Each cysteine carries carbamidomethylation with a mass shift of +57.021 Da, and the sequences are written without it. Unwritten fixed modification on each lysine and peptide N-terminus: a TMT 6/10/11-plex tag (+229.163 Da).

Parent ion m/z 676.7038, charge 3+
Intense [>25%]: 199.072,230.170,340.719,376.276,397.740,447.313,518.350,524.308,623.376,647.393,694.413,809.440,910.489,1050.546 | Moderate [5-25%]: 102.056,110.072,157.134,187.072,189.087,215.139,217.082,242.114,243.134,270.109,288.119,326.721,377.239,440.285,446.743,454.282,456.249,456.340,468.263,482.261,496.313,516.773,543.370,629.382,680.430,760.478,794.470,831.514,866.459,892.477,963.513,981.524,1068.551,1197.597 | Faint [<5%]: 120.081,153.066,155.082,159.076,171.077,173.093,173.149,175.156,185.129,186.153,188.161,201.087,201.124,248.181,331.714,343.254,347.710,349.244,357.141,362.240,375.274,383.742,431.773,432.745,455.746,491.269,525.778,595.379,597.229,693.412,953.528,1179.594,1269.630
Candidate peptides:
1) FFVADTASEALEAAK	secure, 99%
Mods: only the fixed ones
Monoisotopic mass: 2027.0981 Da
Error: -4.2 ppm
Matched intensity: 73%
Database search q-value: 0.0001
Protein: Succinate--CoA ligase [GDP-forming] subunit beta, mitochondrial (suclg2, F1R7X5)
Residues: 59-73
Protein's organism: Danio rerio
Precursor neutral mass: 2027.090 Da
Stretches of unproven order: none
Peak assignments:
809.44,b5
447.31,y2
623.38,b3
518.35,y3
376.28,y1
647.39,y4
230.17,intact tag
694.41,b4
524.31,b2
910.49,b6
1050.55,b8-H2O
199.07,DT-H2O internal
892.48,b6-H2O
217.08,DT internal
981.52,b7
102.06,imm E
377.24,b1
270.11,ADT-H2O internal
760.48,y5
1068.55,b8
157.13,AL-CO internal
1197.60,b9
288.12,ADT internal
243.13,LE internal
963.51,b7-H2O
189.09,DT-CO internal
629.38,y4-H2O
496.31,a2
831.51,y6
215.14,LE-CO internal
187.07,AD internal
595.38,a3
1179.59,b9-H2O
173.09,TA internal
185.13,AL internal
201.09,EA internal
120.08,imm F
953.53,a7
349.24,a1
159.08,AS internal
155.08,TA-H2O internal

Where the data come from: Origin (species): Danio rerio. The sample: material: liver; time: 21 days exposure. Digestion of the proteins employed trypsin. What were the spectra measured on? Q Exactive.